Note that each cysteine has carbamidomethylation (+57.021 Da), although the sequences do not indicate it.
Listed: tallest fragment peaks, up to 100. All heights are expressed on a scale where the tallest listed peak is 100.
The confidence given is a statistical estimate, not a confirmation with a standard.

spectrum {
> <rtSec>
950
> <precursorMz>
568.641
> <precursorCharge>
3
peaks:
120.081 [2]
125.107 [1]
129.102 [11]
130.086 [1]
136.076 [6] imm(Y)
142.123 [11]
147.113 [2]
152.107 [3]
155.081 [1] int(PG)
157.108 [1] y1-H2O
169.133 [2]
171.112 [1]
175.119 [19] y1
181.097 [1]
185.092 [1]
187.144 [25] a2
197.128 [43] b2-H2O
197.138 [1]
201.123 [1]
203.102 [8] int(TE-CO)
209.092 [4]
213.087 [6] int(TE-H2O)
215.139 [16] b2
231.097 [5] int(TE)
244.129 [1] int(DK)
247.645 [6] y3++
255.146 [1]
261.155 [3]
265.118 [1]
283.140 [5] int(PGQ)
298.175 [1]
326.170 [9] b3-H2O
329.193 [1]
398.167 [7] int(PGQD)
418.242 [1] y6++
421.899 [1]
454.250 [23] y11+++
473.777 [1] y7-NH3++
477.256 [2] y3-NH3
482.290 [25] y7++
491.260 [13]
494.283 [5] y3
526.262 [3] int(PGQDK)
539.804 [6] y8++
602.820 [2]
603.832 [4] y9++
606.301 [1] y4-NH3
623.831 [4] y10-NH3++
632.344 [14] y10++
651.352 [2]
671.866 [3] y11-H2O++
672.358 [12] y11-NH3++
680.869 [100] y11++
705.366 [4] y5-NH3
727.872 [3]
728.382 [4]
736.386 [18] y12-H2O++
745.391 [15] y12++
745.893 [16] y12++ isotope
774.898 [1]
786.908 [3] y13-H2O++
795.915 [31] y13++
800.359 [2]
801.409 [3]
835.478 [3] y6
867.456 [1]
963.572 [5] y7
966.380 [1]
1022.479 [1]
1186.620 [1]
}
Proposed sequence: ITEPGQDKLVEYRR (0.99)
PTMs: none | Elemental formula: C74H122N22O24 | Monoisotopic mass: 1702.9002 Da | Matched intensity: 84% | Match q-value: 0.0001 | Protein: Transcriptional regulator, PadR family (RIL182_01084, C7G6H6) | Species: Roseburia intestinalis

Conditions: Source organism: Roseburia intestinalis L1-82. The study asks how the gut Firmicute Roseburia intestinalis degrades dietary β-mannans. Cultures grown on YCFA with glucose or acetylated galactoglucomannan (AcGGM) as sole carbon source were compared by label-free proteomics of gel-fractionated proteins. Experimental condition: strain: L1-82; genome: PRJNA30005; medium: YCFA with 0.5% glucose; time: mid-exponential phase. The digesting enzyme was trypsin. The instrument in this experiment was Q Exactive; ions were fragmented by HCD.